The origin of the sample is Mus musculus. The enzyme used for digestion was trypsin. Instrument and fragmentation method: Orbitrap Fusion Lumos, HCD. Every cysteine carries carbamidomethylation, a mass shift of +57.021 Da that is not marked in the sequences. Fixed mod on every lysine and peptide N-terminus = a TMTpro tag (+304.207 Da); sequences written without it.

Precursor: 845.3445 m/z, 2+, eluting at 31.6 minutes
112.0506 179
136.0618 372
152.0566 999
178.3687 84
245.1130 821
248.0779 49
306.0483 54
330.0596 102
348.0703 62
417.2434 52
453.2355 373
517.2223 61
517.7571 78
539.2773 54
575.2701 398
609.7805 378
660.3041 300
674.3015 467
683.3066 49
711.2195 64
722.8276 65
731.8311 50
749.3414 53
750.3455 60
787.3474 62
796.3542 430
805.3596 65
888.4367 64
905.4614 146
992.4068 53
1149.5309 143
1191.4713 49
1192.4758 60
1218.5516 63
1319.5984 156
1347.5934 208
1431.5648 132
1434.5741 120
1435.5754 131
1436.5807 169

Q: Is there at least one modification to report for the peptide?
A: Yes. To be listed: phosphorylation on S8.

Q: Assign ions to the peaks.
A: 245.1130 is y2+, 674.3015 is b9-H3PO4++, 796.3542 is parent-H3PO4++, 575.2701 is b7++, 609.7805 is b8-H3PO4++, 453.2355 is b5++, 1347.5934 is b9-H3PO4+, 905.4614 is b5+, 1149.5309 is b7+, 517.7571 is b6++, 722.8276 is b10-H3PO4++, 888.4367 is b5-NH3+, 1218.5516 is b8-H3PO4+

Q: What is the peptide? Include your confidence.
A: EREADEDS(ph)EPE [99%]

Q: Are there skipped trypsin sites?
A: 1 found, after R2.

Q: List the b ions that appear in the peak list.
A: b5, b6 and b7.